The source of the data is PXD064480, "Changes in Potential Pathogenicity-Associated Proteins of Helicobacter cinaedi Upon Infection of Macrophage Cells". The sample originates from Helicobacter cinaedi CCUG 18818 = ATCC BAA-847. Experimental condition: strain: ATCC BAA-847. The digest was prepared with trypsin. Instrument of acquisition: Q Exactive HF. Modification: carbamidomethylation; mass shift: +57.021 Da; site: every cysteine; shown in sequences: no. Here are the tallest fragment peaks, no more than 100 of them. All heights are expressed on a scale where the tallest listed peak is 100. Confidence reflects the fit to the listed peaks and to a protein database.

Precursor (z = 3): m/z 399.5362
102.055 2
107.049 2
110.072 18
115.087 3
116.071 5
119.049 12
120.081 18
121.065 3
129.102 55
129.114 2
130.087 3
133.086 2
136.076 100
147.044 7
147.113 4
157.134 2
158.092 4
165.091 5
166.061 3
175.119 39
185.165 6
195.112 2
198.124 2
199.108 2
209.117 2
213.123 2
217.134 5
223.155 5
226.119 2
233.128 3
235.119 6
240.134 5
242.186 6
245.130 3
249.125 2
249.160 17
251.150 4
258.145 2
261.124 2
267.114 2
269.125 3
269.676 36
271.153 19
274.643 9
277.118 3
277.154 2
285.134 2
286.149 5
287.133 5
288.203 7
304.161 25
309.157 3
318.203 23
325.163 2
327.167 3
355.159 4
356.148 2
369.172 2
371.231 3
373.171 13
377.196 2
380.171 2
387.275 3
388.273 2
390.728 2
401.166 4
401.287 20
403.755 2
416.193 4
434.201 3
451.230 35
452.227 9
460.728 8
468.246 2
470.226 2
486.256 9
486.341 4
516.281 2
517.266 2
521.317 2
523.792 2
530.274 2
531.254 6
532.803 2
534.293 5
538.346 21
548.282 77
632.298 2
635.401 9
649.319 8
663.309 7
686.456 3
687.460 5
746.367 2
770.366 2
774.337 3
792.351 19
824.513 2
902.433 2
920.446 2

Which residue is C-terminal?
Residue: arginine (R).

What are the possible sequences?
YLKEDPFER 99%

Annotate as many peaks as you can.
102.055 immonium E | 120.081 immonium F | 129.114 immonium R | 136.076 immonium Y | 158.092 y1-NH3 | 175.119 y1 | 217.134 internal PF-CO | 226.119 y3^2 | 240.134 internal KE-H2O | 242.186 internal LK | 245.130 internal PF | 249.125 internal FE-CO | 249.160 a2 | 258.145 internal KE | 274.643 y4^2 | 277.118 internal FE | 277.154 b2 | 286.149 y2-H2O | 287.133 y2-NH3 | 304.161 y2 | 325.163 b5^2 | 355.159 internal KED-H2O | 371.231 internal LKE | 373.171 internal KED | 434.201 y3-NH3 | 451.230 y3 | 460.728 y7^2 | 470.226 internal KEDP | 486.256 internal LKED | 516.281 b4-H2O | 517.266 y8^2 | 530.274 y4-H2O | 531.254 y4-NH3 | 534.293 b4 | 548.282 y4 | 632.298 b5-NH3 | 649.319 b5 | 663.309 y5 | 746.367 b6 | 774.337 y6-H2O | 792.351 y6 | 902.433 y7-H2O | 920.446 y7

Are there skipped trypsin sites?
Total missed: 1 (after K3).

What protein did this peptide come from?
Pyruvate carboxylase subunit B (pycB, A0AAI8MM39), residues 55 to 63; number of other genes with the same peptide: 1.

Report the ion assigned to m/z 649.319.
m/z 649.319 is labelled b5, which refers to the first 5 residues (YLKED), charge 1+.